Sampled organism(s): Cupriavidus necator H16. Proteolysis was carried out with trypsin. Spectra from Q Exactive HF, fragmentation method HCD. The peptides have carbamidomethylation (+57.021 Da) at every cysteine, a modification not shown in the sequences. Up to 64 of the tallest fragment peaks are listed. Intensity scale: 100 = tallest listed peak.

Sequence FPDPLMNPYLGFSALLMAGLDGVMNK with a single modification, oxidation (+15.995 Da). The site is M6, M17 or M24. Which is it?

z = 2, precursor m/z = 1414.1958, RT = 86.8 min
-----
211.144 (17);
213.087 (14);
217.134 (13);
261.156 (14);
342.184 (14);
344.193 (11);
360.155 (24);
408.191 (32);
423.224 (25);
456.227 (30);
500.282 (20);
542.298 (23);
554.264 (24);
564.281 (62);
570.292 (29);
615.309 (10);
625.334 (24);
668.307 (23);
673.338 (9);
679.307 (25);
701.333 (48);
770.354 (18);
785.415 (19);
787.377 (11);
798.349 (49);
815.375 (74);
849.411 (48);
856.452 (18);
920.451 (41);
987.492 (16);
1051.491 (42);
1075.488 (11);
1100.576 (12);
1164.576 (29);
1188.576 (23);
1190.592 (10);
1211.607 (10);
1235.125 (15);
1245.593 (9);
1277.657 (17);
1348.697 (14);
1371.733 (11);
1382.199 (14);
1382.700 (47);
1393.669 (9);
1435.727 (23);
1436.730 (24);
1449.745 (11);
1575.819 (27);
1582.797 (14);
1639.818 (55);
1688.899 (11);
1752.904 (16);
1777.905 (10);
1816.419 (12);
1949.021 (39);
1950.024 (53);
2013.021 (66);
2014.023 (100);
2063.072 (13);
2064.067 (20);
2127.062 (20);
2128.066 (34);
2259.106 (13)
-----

The modified site is M24, giving FPDPLMNPYLGFSALLMAGLDGVM(ox)NK. It is M24, and not M17, that fits y5 at 564.281, y8 at 849.411 and y9 at 920.451. Fits M24, not M6: y5 at 564.281, b7 at 815.375 and y19 at 2013.021.

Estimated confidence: confident
What each peak is: [(211.144, "internal PL"), (213.087, "internal PD"), (217.134, "a2"), (261.156, "y2"), (342.184, "internal PLM"), (344.193, "y3-CH4SO"), (360.155, "b3"), (408.191, "y3"), (423.224, "internal PDPL"), (456.227, "internal PLMN"), (500.282, "y5-CH4SO"), (542.298, "a5"), (554.264, "internal PDPLM"), (564.281, "y5"), (570.292, "b5"), (615.309, "y6-CH4SO"), (668.307, "internal PDPLMN"), (673.338, "a6"), (679.307, "y6"), (701.333, "b6"), (785.415, "y8-CH4SO"), (787.377, "a7"), (798.349, "b7-NH3"), (815.375, "b7"), (849.411, "y8"), (856.452, "y9-CH4SO"), (920.451, "y9"), (987.492, "y10-CH4SO"), (1051.491, "y10"), (1075.488, "b9"), (1100.576, "y11-CH4SO"), (1164.576, "y11"), (1188.576, "b10"), (1245.593, "b11"), (1277.657, "y12"), (1348.697, "y13"), (1371.733, "y14-CH4SO"), (1382.199, "prec-CH4SO 2+"), (1435.727, "y14"), (1436.730, "y14 iso1"), (1575.819, "y16-CH4SO"), (1582.797, "y15"), (1639.818, "y16"), (1688.899, "y17-CH4SO"), (1752.904, "y17"), (1949.021, "y19-CH4SO"), (1950.024, "y19-CH4SO iso1"), (2013.021, "y19"), (2014.023, "y19 iso1"), (2063.072, "y20-CH4SO"), (2064.067, "y20-CH4SO iso1"), (2127.062, "y20"), (2128.066, "y20 iso1")]